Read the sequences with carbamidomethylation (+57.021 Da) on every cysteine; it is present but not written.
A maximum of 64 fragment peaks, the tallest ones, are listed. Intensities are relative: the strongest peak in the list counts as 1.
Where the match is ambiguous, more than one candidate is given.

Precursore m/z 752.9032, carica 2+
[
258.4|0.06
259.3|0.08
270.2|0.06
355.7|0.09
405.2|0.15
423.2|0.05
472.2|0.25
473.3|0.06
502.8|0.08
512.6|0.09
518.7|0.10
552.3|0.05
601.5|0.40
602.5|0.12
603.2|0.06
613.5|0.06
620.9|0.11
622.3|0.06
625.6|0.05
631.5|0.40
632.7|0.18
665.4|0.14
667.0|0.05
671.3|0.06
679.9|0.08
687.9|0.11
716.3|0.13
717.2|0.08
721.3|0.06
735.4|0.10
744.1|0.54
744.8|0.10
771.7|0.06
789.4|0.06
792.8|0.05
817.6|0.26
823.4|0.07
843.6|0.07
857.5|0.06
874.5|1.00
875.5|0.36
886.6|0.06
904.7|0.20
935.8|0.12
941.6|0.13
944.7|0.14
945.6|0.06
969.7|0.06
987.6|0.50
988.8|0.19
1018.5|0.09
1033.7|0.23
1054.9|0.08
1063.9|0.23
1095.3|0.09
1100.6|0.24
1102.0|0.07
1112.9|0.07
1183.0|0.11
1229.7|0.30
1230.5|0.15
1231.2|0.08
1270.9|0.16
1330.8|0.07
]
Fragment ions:
874.5 → y8
744.1 → precursor-H2O^2
987.6 → y9
601.5 → y5
631.5 → b5
875.5 → y8 13C
1229.7 → y11
817.6 → y7
472.2 → y4
1100.6 → y10
1033.7 → b9
904.7 → b8
988.8 → y9 13C
1230.5 → y11 13C
405.2 → b3
716.3 → y6
602.5 → y5 13C
744.8 → precursor-NH3^2
259.3 → b2-NH3
1330.8 → b12
969.7 → y9-H2O
473.3 → y4 13C
857.5 → y8-NH3
789.4 → b7
613.5 → b5-H2O
671.3 → b6-NH3
886.6 → b8-H2O
Likeliest peptide: FKEILGTDEPTVR, almost certain
Modifications: none; Calculated mass: 1503.7933 Da; Share of listed intensity explained: 64%; Bonds covered: 9 of 12; Protein match: Phosphoglucomutase 1 (PGM1, P33401); Order not fixed by the main ion series: F1-K2, P10-V12

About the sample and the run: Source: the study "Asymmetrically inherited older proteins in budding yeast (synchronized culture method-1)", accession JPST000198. In terms of species, the sample is from Saccharomyces cerevisiae. Recorded for this sample: material: daughter cells; treatment: alpha-factor synchronization; time: one cell cycle after G1 release; fraction: fraction 5. Digestion was done with trypsin. Acquired on LTQ Orbitrap. Low-resolution MS/MS; allow 0.5 m/z on fragment masses.